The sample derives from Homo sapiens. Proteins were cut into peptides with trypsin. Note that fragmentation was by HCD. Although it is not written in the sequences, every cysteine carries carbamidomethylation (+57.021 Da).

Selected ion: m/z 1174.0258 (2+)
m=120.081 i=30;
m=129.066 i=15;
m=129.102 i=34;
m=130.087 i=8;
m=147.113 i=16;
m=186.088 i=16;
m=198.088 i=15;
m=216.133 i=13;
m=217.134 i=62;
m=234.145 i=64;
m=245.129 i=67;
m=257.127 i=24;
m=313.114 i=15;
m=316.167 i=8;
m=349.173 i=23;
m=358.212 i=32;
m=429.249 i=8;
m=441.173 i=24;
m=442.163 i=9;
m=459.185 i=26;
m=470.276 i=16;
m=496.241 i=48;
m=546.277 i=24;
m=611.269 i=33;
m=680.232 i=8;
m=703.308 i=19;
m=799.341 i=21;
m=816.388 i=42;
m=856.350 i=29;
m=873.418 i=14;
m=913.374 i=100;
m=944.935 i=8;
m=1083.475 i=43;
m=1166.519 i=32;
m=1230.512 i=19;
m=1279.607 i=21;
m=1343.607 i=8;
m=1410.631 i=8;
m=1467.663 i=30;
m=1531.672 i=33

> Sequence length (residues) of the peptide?
23 residues long.

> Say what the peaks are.
imm(F) at 120.081 | b_2 at 129.066 | y_1-H2O at 129.102 | y_1-NH3 at 130.087 | y_1 at 147.113 | int(GQ) at 186.088 | y_2-H2O at 216.133 | int(PF-CO) at 217.134 | y_2 at 234.145 | int(PF) at 245.129 | b_3 at 257.127 | y_3 at 349.173 | int(PFL) at 358.212 | b_5-H2O at 441.173 | b_5-NH3 at 442.163 | b_5 at 459.185 | y_4 at 496.241 | int(PFLGM) at 546.277 | y_5 at 611.269 | b_7 at 703.308 | y_7 at 799.341 | b_8 at 816.388 | y_8 at 856.350 | b_9 at 873.418 | y_9 at 913.374 | y_18 2+ at 944.935 | y_11 at 1083.475 | y_12-CH4SO at 1166.519 | y_12 at 1230.512 | y_13-CH4SO at 1279.607 | y_13 at 1343.607 | y_15-CH4SO at 1467.663 | y_15 at 1531.672

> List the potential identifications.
{"AGQSDPFLGMIM[Oxidation]GLGGGMDFDSK": "near certain"}

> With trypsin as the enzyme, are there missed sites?
No, none.

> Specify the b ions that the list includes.
b2, b3, b5, b7, b8 and b9.

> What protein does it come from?
NAD-dependent protein deacetylase sirtuin-2 (SIRT2, Q8IXJ6), residues 290 to 312.

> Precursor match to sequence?
The error is +1.7 ppm, given a calculated m/z of 1174.0238.